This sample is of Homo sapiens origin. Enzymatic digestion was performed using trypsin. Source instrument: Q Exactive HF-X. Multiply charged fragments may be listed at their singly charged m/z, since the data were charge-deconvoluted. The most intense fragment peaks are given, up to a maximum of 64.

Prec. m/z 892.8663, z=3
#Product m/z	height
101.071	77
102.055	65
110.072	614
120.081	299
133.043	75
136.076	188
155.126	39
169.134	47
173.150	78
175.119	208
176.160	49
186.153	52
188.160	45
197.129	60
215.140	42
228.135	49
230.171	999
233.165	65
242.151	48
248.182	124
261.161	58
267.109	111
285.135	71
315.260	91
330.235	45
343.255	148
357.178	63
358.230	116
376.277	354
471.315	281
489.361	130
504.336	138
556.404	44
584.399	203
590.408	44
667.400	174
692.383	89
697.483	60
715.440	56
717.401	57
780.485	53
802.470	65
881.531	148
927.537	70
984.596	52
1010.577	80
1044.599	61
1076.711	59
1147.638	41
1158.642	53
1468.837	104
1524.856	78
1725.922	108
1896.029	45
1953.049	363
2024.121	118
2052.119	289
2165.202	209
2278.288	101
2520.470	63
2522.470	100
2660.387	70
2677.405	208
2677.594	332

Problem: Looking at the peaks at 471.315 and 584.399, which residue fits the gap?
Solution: Difference 113.084, in line with leucine or isoleucine (L/I) (residue mass 113.084).

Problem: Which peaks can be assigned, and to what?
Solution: Q immonium 101.071 | E immonium 102.055 | intact tag 230.171 | a1 315.260 | b1 343.255 | b2 471.315 | y2 489.361 | a3 556.404 | b3 584.399 | y3 590.408 | b4 715.440 | b5 802.470 | y11++ 881.531 | b7 1044.599 | y5 1076.711 | b8 1158.642

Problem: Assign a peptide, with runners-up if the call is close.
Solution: [+229.1629]-LQIMSLENLSIEK[+229.1629]ETK[+229.1629]L (0.99)

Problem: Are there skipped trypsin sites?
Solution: Missed cleavage count: 2; located after K13 and K16.

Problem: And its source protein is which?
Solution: Asparagine synthetase domain-containing protein 1 (ASNSD1, Q9NWL6), residues 627 to 643.